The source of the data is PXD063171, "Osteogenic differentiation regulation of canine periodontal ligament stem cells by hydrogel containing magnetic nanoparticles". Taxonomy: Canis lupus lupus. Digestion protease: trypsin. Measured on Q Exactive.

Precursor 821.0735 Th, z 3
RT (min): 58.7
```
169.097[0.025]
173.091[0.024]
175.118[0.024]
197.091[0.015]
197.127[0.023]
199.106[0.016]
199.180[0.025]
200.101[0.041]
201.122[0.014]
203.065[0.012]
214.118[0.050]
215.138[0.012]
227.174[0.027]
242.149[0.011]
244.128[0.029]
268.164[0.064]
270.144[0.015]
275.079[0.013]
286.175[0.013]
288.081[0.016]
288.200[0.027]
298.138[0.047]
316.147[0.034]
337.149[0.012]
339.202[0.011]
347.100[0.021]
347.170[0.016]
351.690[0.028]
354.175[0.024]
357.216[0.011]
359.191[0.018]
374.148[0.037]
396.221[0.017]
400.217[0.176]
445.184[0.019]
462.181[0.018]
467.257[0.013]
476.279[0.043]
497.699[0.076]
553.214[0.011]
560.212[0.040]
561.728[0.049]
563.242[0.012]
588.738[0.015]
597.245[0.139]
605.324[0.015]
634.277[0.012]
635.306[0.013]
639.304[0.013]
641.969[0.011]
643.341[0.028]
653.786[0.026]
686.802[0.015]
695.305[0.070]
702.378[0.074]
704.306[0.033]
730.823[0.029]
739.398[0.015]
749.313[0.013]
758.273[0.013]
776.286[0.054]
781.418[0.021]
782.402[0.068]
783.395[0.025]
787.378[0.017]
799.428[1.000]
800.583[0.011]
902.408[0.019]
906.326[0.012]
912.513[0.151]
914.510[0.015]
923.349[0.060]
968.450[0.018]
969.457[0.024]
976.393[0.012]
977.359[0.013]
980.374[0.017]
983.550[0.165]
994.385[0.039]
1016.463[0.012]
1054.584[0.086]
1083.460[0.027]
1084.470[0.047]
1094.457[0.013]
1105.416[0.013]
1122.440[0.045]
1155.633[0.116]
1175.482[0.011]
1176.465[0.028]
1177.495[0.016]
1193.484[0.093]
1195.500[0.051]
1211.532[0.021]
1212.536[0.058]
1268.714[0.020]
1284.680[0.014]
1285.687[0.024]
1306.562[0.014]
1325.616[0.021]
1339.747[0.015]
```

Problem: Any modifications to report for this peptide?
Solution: Yes. Reportable: carbamidomethylation on C3.

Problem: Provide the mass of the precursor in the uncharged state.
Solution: 2460.199 Da, the result of (m/z minus 1.00728) times 3.

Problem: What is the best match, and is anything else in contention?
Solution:
1) VNC(+57.02)ADSEFAQALTAAIPPESLTR (confidence 0.99)

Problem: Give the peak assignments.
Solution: {"y7": 799.428, "y7++": 400.217, "y9": 983.550, "y8": 912.513, "y11": 1155.633, "b11": 1193.484, "y10": 1054.584, "y6": 702.378, "y7-NH3": 782.402, "int(ALT-H2O)": 268.164, "b8": 923.349, "b7": 776.286, "b2": 214.118, "b10": 1122.440, "y4": 476.279, "int(AQ)": 200.101, "b5": 560.212, "b9": 994.385, "b3": 374.148, "int(TAA)": 244.128, "y6++": 351.690, "b11-NH3": 1176.465, "y1": 175.118, "int(TA)": 173.091, "int(LT-H2O)": 197.127, "y7-H2O": 781.418, "int(C(+57.02)AD)": 347.100, "y12": 1268.714, "b4": 445.184, "int(FAQ)": 347.170, "y5": 605.324, "y13": 1339.747, "b2-NH3": 197.091, "int(SL)": 201.122, "b12": 1306.562, "b9-NH3": 977.359, "b10-NH3": 1105.416, "int(NC(+57.02))": 275.079, "a10": 1094.457, "b7-H2O": 758.273, "int(ALT)": 286.175, "b8-NH3": 906.326, "int(LT)": 215.138, "int(DS)": 203.065, "b9-H2O": 976.393, "b11-H2O": 1175.482}

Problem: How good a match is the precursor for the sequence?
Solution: A theoretical m/z of 821.0724 puts the error at +1.3 ppm.

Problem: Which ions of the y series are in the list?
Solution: y1, y4, y5, y6, y7, y8, y9, y10, y11, y12 and y13.

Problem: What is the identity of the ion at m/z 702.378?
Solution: The peak at m/z 702.378 comes from y6, that is, the last 6 residues (PESLTR), charge 1+.